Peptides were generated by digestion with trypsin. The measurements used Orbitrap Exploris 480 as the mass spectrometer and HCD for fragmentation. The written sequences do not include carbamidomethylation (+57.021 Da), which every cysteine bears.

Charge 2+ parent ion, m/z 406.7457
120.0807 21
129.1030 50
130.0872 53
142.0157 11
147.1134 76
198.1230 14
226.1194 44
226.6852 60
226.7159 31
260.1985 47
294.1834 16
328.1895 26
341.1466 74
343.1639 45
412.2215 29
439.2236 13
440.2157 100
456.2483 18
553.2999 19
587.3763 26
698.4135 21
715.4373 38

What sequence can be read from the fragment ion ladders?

The precursor has m/z 406.7457 and charge 2+, which gives a neutral mass of 811.477 Da.

y series (read from the C-terminus; start 19.018, water plus a proton):
y1 147.1134: +128.0956 = K
y2 260.1985: +113.0851 = L/I
y? 587.3763: +327.1778 = unidentified residues
y? 715.4373: +128.0610 = Q
Mass difference, last y ion to MH+: 97.05 = P

Starting from a proton (1.007), the b series reads from the N-terminus:
b2 226.1194: +225.1121 = a gap, perhaps P + Q
b3 341.1466: +115.0272 = D
b4 440.2157: +99.0691 = V
b5 553.2999: +113.0842 = L/I
What is left from the last b ion to MH+ less water: 241.17 = a gap, perhaps K + L/I

The spectrum is assigned to PQDVILK, calculated mass 811.480 Da. Caveat: nothing in these steps tells L from I.

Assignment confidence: confident, 99%
Peaks accounted for:
ion	m/z
y1-H2O	129.1030
y1-NH3	130.0872
y1	147.1134
a2	198.1230
b2	226.1194
y2	260.1985
internal-DVI	328.1895
b3	341.1466
internal-QDV	343.1639
a4	412.2215
b4	440.2157
internal-QDVI	456.2483
b5	553.2999
y5	587.3763
y6-NH3	698.4135
y6	715.4373